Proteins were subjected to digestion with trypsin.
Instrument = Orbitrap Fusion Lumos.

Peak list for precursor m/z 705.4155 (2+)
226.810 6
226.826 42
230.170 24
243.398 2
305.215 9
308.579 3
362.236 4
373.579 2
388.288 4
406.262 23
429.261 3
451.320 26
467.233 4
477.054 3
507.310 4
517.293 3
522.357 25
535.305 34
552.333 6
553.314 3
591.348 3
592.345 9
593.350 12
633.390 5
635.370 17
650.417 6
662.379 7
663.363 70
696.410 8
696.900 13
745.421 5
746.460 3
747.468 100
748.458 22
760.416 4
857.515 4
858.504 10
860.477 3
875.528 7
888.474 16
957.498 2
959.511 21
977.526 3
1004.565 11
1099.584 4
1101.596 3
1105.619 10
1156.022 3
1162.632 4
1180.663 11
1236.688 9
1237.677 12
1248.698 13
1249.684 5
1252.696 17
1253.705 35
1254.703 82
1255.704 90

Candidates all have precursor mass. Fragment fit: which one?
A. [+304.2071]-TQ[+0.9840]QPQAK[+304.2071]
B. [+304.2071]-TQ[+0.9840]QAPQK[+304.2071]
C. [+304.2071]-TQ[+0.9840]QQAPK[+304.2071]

Candidate A, [+304.2071]-TQ[+0.9840]QPQAK[+304.2071]. Counting the matched b and y ions gives 12 for A, 8 for B and 8 for C.

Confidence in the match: firm, 99%
Annotation: intact tag at 305.215, b1 at 406.262, y1 at 451.320, a2 at 507.310, b2-H2O at 517.293, y2 at 522.357, b2 at 535.305, y3-NH3 at 633.390, a3 at 635.370, y3 at 650.417, b3 at 663.363, parent-H2O++ at 696.410, parent-NH3++ at 696.900, y4 at 747.468, b4 at 760.416, y5-NH3 at 858.504, a5 at 860.477, y5 at 875.528, b5 at 888.474, b6 at 959.511, y6 at 1004.565